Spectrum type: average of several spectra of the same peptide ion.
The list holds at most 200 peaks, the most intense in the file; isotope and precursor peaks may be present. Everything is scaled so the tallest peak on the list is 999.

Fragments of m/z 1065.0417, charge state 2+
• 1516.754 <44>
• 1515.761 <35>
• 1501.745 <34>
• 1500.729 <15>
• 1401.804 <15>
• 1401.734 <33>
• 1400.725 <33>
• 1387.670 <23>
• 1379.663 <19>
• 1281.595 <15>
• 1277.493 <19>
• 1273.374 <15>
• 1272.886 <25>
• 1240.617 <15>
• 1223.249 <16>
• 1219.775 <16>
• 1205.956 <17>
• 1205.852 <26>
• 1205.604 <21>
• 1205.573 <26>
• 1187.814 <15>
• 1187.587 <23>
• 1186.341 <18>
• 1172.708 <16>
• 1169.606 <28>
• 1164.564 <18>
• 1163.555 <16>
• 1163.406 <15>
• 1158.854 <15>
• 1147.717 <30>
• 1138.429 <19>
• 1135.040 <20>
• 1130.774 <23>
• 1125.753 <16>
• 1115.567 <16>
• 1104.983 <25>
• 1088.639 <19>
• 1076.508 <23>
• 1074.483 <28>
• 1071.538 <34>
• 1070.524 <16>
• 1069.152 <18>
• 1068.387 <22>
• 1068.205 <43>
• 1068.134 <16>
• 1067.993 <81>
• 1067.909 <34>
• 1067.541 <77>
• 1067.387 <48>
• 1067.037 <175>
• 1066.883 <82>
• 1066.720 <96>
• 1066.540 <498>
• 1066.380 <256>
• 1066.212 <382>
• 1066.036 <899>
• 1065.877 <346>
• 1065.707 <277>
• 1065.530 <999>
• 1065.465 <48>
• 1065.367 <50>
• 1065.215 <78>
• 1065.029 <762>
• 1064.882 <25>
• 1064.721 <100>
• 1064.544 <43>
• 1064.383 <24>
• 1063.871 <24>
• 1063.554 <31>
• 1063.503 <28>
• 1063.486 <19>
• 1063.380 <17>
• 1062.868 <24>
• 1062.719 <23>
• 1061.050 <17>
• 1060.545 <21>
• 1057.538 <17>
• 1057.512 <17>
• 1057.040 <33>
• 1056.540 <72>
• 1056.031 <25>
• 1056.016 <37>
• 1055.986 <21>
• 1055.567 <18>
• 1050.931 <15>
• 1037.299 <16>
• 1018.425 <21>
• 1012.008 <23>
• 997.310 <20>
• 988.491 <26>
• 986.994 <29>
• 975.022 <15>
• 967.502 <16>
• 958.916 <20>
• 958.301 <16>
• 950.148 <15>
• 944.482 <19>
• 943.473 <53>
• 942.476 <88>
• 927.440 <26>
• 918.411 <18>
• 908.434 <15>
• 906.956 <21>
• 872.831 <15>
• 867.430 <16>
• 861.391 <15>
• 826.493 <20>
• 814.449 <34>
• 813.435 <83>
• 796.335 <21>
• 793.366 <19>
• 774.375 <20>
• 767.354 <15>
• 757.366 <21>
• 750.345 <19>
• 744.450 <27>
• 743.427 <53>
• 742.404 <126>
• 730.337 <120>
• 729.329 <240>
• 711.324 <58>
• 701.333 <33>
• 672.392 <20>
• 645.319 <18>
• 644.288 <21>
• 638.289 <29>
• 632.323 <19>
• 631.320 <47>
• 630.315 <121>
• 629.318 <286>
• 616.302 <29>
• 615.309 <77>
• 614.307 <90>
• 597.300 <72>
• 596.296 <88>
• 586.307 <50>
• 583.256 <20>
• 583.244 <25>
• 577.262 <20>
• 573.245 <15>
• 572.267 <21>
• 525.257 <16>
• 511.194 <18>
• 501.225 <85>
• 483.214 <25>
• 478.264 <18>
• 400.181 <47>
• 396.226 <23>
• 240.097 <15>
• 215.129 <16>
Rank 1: GVGADTIDPTFLEALPEDLR
Certainty: 0.99
Theoretical neutral mass: 2128.0688 Da; Order not fixed by the main ion series: G1-V2, G3-D5, P9-T10, P16-R20
Peak identities: b5 400.181; b6-H2O 483.214; b6 501.225; a7 586.307; b7-H2O 596.296; b7-H2O M+1 597.300; b7 614.307; y5 629.318; y5 M+1 630.315; y5 M+2 631.320; y5 M+3 632.323; a8 701.333; b8-H2O 711.324; b8 729.329; b8 M+1 730.337; y6 742.404; y7 813.435; y7 M+1 814.449; b10 927.440; y8 942.476; y8 M+1 943.473; y8 M+2 944.482; y18++ 986.994; y9 1055.567; p-H2O++ 1056.031; p-NH3++ 1056.540; p-NH3++ M+1 1057.040; p-NH3++ M+2 1057.538; p++ 1065.029; b11 1074.483; b12 1187.587; b14 1387.670; y12 1400.725; y12 M+1 1401.734; b15 1500.729; y13 1515.761; y13 M+1 1516.754

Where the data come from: The sample was sourced from Zea mays. Note that fragmentation was by CID.